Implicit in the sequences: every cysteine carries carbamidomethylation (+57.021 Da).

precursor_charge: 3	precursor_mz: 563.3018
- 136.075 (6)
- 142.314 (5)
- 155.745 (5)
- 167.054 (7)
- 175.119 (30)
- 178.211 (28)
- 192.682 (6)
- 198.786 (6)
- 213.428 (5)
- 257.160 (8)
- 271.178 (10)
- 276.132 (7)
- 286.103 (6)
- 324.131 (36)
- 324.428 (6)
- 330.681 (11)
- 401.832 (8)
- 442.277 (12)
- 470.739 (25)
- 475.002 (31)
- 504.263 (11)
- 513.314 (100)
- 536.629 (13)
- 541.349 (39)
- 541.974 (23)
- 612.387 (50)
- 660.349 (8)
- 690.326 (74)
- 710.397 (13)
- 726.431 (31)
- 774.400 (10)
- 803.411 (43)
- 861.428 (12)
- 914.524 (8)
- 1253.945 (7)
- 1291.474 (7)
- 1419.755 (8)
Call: RTALVANTSNM[Oxidation]PVAAR
Estimated probability: 0.99
Formula: C69H122N24O23S
Monoisotopic mass: 1686.8835 Da
Backbone bonds with an ion: 9 of 15
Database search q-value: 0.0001
Precursor neutral mass: 1686.884 Da
Ion assignments:
175.119: y1
513.314: y5
257.160: y5++
660.349: y6
330.681: y6++
774.400: y7
861.428: y8
442.277: b4
541.349: b5
271.178: b5++
612.387: b6
726.431: b7
710.397: y7-CH4SO
541.974: precursor-CH4SO+++

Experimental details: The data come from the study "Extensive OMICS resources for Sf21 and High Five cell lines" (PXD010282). The study covers Spodoptera frugiperda and Trichoplusia ni. Recorded for this sample: strain: High Five; material: cells; extract: tryptic peptides, high pH reversed-phase prefractionated; method: MaxQuant Andromeda peak list, HCD FTMS. Digestion enzyme: trypsin. The software merged each recognised isotope cluster into one peak at charge 1.